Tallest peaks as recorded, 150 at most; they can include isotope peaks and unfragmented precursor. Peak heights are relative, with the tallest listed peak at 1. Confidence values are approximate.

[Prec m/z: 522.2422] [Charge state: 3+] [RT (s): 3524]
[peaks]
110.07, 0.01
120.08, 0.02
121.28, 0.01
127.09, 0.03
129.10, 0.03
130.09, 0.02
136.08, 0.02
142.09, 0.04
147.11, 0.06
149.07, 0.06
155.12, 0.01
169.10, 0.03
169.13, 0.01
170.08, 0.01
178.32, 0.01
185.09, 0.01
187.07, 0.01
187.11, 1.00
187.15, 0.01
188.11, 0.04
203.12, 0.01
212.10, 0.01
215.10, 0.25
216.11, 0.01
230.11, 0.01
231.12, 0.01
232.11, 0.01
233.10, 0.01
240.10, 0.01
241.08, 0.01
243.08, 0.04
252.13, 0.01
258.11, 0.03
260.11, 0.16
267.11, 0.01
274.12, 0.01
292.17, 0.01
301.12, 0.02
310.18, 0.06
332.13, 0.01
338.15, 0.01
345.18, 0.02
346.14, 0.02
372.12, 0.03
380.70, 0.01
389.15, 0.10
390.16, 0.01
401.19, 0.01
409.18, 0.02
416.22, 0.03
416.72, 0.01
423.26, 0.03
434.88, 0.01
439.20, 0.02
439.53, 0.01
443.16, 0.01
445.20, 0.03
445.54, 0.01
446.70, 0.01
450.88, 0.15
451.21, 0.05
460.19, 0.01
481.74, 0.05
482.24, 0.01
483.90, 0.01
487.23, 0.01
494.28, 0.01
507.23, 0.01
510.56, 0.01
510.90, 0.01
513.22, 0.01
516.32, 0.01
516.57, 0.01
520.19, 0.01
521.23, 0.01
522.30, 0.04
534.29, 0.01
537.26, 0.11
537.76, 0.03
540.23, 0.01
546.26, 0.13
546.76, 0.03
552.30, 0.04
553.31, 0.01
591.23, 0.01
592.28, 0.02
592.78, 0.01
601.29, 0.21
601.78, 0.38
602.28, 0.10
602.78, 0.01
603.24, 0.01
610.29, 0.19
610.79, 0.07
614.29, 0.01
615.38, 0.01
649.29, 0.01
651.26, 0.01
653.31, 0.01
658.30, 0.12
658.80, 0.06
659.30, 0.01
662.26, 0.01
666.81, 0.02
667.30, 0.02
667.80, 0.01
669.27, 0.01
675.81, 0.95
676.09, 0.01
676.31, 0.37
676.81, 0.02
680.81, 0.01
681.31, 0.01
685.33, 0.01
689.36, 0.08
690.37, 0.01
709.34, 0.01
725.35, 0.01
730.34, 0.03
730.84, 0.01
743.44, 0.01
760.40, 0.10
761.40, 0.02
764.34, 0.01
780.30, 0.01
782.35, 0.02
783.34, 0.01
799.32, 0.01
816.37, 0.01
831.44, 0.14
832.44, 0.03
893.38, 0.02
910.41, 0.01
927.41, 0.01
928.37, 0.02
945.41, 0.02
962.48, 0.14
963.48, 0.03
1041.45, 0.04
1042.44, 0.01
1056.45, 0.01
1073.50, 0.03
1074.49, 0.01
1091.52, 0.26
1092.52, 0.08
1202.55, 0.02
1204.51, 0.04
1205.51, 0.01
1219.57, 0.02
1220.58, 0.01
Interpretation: DVMQEMAAHELYK (0.99)
Precursor mass error: -0.9 ppm
Bond coverage: 12 of 12
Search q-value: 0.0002
Order taken from the database: none
Assignments:
187.11	a2
675.81	y11++
601.78	y10-NH3++
676.31	y11++ iso1
1091.52	y9
215.10	b2
601.29	y10-H2O++
610.29	y10++
260.11	internal MQ
450.88	y11+++
831.44	y7
962.48	y8
546.26	y9++
537.26	y9-H2O++
760.40	y6
602.28	y10-NH3++ iso1
389.15	internal MQE
689.36	y5
1092.52	y9 iso1
610.79	y10++ iso1
147.11	y1
310.18	y2
481.74	y8++
451.21	y11+++ iso1
552.30	y4
188.11	a2 iso1
129.10	y1-H2O
258.11	internal QE
963.48	y8 iso1
546.76	y9++ iso1
423.26	y3
537.76	y9-H2O++ iso1
832.44	y7 iso1
416.22	y7++
130.09	y1-NH3
666.81	y11-H2O++
136.08	Y immonium
409.18	internal AAHE
667.30	y11-H2O++ iso1
761.40	y6 iso1
676.81	y11++ iso2
1202.55	y10-NH3
1219.57	y10
346.14	b3
345.18	y5++
520.19	internal MQEM
482.24	y8++ iso1
110.07	H immonium
203.12	internal VM-CO
390.16	internal MQE iso1
230.11	internal QE-CO
690.37	y5 iso1
460.19	internal QEMA
216.11	b2 iso1
240.10	internal QE-H2O
380.70	y6++
603.24	b5
232.11	internal MQ-CO
1220.58	y10 iso1
667.80	y11-H2O++ iso2
534.29	y4-H2O
483.90	y12+++
553.31	y4 iso1
416.72	y7++ iso1
231.12	internal VM
725.35	y12++
292.17	y2-H2O
267.11	internal HE
338.15	internal AHE
332.13	internal EMA

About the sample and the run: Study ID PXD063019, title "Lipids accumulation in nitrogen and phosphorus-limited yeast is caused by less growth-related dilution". Organisms in this study: Yarrowia lipolytica and Rhodotorula toruloides. Conditions of this sample: strain: IFO0880; material: cells; method: label-free data-dependent acquisition, Orbitrap Fusion Lumos. Cleaved with trypsin. The experiment used HCD for fragmentation.